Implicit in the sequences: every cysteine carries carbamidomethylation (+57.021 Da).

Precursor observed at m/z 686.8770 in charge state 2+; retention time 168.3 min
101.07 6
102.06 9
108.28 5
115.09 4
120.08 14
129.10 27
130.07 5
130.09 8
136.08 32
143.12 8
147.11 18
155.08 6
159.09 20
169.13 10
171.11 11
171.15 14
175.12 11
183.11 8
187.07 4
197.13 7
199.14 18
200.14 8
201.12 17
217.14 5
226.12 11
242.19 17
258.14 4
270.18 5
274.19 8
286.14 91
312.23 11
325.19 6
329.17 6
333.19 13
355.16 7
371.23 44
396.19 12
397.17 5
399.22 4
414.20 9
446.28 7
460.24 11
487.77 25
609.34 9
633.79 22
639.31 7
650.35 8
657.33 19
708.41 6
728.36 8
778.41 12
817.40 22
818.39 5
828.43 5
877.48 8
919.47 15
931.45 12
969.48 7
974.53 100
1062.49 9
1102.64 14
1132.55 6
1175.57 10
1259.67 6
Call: IGDIPVQFDQLK (99%)
Modified residues: none
Chemical formula: C63H101N15O19
Monoisotopic mass: 1371.7398 Da
Precursor error: -0.3 ppm
Share of listed intensity explained: 49%
Bonds covered: 8 of 11
Neutral mass: 1371.739 Da
Annotation:
147.11	y(1)
650.35	y(5)
778.41	y(6)
877.48	y(7)
974.53	y(8)
487.77	y(8)^2
1259.67	y(11)
171.11	b(2)
286.14	b(3)
399.22	b(4)
129.10	y(1)-H2O
130.09	y(1)-NH3
242.19	y(2)-H2O
371.23	y(3)-NH3
143.12	a(2)
258.14	a(3)
169.13	internal PV-CO
197.13	internal PV
325.19	internal PVQ
101.07	imm Q
120.08	imm F
Likely interfering peptide: QVADPQESAYNM[+15.9949]VYLWK, 3+, precursor 686.66. Ions: y(2) 333.19, b(4) 414.20, y(3) 446.28, y(4) 609.34, b(6) 639.31, y(5) 708.41, y(7) 969.48, y(8) 1132.55

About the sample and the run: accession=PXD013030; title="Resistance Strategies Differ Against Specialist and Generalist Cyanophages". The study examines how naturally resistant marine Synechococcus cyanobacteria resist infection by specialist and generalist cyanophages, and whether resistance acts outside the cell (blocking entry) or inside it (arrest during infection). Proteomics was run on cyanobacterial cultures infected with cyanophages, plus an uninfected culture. Recorded for this sample: organism: Synechococcus; treatment: uninfected. Proteolytic enzyme: trypsin. Measured on Q Exactive (HCD).